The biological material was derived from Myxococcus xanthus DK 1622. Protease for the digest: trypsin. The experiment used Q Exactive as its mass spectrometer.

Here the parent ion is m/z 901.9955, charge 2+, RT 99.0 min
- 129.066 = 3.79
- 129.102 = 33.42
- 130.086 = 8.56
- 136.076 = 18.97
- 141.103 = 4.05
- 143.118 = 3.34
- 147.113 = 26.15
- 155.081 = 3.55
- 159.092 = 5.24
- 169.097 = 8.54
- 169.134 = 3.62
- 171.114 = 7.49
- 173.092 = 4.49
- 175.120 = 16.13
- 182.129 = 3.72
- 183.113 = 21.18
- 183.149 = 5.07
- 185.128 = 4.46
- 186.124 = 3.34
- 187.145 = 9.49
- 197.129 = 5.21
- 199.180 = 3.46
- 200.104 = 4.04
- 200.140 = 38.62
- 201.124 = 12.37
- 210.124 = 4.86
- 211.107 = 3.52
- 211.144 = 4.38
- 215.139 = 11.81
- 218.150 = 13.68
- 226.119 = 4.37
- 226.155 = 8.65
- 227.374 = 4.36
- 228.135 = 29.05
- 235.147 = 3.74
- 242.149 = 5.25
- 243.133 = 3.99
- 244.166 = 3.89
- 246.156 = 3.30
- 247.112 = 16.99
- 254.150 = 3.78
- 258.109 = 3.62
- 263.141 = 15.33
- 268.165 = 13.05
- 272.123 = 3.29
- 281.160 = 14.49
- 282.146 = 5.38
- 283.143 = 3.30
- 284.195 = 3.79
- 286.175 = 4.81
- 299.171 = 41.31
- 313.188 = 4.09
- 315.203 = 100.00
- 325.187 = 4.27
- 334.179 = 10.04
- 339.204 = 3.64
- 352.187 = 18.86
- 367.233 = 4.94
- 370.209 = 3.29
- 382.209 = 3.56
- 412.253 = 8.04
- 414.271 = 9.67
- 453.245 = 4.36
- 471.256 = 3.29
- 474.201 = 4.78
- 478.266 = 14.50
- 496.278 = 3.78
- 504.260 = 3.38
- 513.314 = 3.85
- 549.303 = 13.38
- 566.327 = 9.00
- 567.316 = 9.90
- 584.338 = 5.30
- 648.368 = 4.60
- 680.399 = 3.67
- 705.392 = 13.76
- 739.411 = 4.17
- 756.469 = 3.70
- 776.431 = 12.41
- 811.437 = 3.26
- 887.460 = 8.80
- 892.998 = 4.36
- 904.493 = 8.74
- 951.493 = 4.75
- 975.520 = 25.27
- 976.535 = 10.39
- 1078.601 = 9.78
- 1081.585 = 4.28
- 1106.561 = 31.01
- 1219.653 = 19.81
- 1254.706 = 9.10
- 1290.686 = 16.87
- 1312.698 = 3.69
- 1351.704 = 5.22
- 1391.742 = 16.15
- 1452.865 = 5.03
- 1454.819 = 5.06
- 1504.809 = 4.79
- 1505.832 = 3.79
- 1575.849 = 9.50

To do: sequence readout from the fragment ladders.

Neutral mass 1801.976 Da (precursor m/z 901.9955, 2+).

y ladder (C-terminus first), start = water + proton (19.018):
y1 147.113: +128.095 = K
y2 218.150: +71.037 = A
y3 315.203: +97.053 = P
y4 414.271: +99.068 = V
y6 648.368: +234.097 = perhaps A + Y, or F + S, or H + P (order unknown)
y7 705.392: +57.024 = G
y8 776.431: +71.039 = A
y9 904.493: +128.062 = Q
y10 975.520: +71.027 = A
y11 1106.561: +131.041 = M
y12 1219.653: +113.092 = L/I
y13 1290.686: +71.033 = A
y14 1391.742: +101.056 = T
y15 1504.809: +113.067 = L/I
y16 1575.849: +71.040 = A
Final y -> MH+: 227.13 = perhaps A + R, or L/I + N, or Q + V (order unknown)

b ladder, starting at 1.007 for a proton, read from the N-terminus:
b2 228.135: +227.128 = perhaps A + R, or L/I + N, or Q + V (order unknown)
b3 299.171: +71.036 = A
b4 412.253: +113.082 = L/I
b6 584.338: +172.085 = perhaps A + T (order unknown)

Result: [gap 227.128]ALTALMAQAG[gap 234.097]VPAK, incomplete where a mass is shown. L = Leu or Ile.

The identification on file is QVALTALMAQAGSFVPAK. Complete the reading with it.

227.128 = QV (calculated 227.127)
234.097 = SF (calculated 234.100)
Calculated mass 1801.976 Da; observed 1801.976 Da.

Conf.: confident
Fragment annotation:
129.07 int AG
129.10 y1-H2O
130.09 y1-NH3
141.10 int PA-CO
143.12 int VA-CO
147.11 y1
155.08 int TA-H2O
169.10 int PA
169.13 int VP-CO
171.11 int VA
173.09 int TA
185.13 int AL
187.15 int LT-CO
197.13 int VP
200.10 int AQ
200.14 a2
201.12 y2-NH3
210.12 b2-H2O
211.11 b2-NH3
215.14 int LT
218.15 y2
228.14 b2
268.17 int VPA
281.16 b3-H2O
282.15 b3-NH3
284.20 int VAL
286.18 int ALT
299.17 b3
315.20 y3
412.25 b4
414.27 y4
496.28 b5-NH3
566.33 b6-H2O
567.32 b6-NH3
584.34 b6
648.37 y6
680.40 b7-NH3
705.39 y7
776.43 y8
811.44 b8-NH3
887.46 y9-NH3
893.00 prec-H2O++
904.49 y9
975.52 y10
1081.59 b11-NH3
1106.56 y11
1219.65 y12
1290.69 y13
1391.74 y14
1504.81 y15
1575.85 y16